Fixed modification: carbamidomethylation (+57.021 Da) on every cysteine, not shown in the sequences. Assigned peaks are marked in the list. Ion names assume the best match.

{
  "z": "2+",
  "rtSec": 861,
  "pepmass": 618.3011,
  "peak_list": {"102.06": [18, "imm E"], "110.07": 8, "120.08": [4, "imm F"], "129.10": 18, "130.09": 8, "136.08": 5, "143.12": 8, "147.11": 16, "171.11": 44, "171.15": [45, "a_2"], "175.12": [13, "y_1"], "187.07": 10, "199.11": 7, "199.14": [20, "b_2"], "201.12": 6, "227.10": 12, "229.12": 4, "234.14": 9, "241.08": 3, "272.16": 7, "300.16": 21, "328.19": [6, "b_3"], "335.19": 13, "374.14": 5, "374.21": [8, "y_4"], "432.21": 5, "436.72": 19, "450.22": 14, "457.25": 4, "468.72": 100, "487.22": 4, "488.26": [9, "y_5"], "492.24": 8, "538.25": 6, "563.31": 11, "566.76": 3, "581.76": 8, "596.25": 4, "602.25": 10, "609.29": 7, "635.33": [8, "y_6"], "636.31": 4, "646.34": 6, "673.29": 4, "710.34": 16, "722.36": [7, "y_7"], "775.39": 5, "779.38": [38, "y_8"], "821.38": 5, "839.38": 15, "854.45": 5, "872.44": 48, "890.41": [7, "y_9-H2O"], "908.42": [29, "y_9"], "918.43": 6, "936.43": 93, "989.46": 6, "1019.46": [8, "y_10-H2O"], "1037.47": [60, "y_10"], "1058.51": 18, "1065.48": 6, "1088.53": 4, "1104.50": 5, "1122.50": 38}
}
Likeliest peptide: VVEEGSFNGAAR (confidence 0.90)
Modified residues: none
Monoisotopic mass: 1234.5942 Da
Precursor mass error: -5.3 ppm
Cleavages seen: 8 of 11
Organism: Vibrio cholerae
Residues whose order the peaks leave open: G9-A11

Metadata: The sample was taken from Vibrio cholerae O1 biovar El Tor str. N16961. Cells lysed by French Press, membranes pelleted by ultracentrifugation, SDS-PAGE gel cut into 10 bands, in-gel trypsin digestion, nanoLC-MS/MS on Orbitrap Fusion Lumos, data-dependent acquisition. Conditions of this sample: strain: N16961; material: membrane fraction; fraction: gel band 10. The protein sample was treated with trypsin for digestion. MS/MS acquired on Orbitrap Fusion Lumos.